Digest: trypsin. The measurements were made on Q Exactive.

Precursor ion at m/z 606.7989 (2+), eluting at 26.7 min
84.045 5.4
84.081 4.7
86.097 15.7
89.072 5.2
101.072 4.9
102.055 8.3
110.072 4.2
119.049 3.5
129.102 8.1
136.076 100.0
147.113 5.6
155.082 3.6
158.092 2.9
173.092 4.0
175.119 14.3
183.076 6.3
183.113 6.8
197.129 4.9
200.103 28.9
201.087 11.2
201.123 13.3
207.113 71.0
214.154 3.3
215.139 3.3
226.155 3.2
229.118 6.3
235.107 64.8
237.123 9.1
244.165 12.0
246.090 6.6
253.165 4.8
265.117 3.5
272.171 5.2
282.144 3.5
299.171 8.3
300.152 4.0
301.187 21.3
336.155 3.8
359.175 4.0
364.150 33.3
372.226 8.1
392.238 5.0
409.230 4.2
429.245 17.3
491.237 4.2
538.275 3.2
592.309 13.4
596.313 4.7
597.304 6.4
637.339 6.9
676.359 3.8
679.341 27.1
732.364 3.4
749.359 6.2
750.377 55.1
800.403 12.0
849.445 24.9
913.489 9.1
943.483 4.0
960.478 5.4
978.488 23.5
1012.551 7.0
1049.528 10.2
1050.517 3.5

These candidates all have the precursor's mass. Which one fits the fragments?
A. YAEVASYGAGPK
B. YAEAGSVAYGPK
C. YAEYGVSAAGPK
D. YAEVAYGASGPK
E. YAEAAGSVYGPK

A, i.e. YAEVASYGAGPK. Match counts for b and y ions: 13 for A, 9 for B, 9 for C, 10 for D and 9 for E.

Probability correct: 99%
Assigned peaks:
147.113 → y1+
244.165 → y2+
301.187 → y3+
372.226 → y4+
429.245 → y5+
592.309 → y6+
679.341 → y7+
750.377 → y8+
849.445 → y9+
978.488 → y10+
1049.528 → y11+
235.107 → b2+
364.150 → b3+
129.102 → y1-H2O+
226.155 → y2-H2O+
732.364 → y8-H2O+
960.478 → y10-H2O+
207.113 → a2+
336.155 → a3+
155.082 → int GP
173.092 → int AE-CO
183.076 → int AE-H2O
201.087 → int AE
201.123 → int EV-CO
229.118 → int EV
84.045 → imm E-H2O
84.081 → imm K-NH3
102.055 → imm E
136.076 → imm Y